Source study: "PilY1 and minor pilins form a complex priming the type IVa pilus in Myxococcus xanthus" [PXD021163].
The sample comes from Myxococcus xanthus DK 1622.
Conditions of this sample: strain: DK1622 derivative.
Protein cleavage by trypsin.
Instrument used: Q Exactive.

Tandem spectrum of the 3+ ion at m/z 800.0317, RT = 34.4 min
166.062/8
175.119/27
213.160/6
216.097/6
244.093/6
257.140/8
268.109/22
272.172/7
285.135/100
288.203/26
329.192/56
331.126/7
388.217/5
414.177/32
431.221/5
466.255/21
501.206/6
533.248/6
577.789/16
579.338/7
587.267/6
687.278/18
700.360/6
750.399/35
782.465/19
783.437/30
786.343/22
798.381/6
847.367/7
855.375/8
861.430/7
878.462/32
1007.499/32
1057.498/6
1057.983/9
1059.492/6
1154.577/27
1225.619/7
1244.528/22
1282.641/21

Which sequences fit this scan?
#1 FHESGEVSQDGAFEQGNLHGPR	confident, 99%

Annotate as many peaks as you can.
285.135 b2
329.192 y3
750.399 y7
878.462 y8
1007.499 y9
414.177 b3
175.119 y1
1154.577 y10
786.343 b7
1244.528 b12
466.255 y4
1282.641 y12
687.278 b6
577.789 y10^2
257.140 a2
855.375 b8-H2O
579.338 y5
272.172 y2
331.126 int SQD
861.430 y8-NH3
1225.619 y11
1057.498 y20^2
501.206 b4
244.093 int QD
216.097 int SQ
431.221 y8-NH3^2

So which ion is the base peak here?
For m/z 285.135, the assignment is b2: the first 2 residues (FH), charge 1+.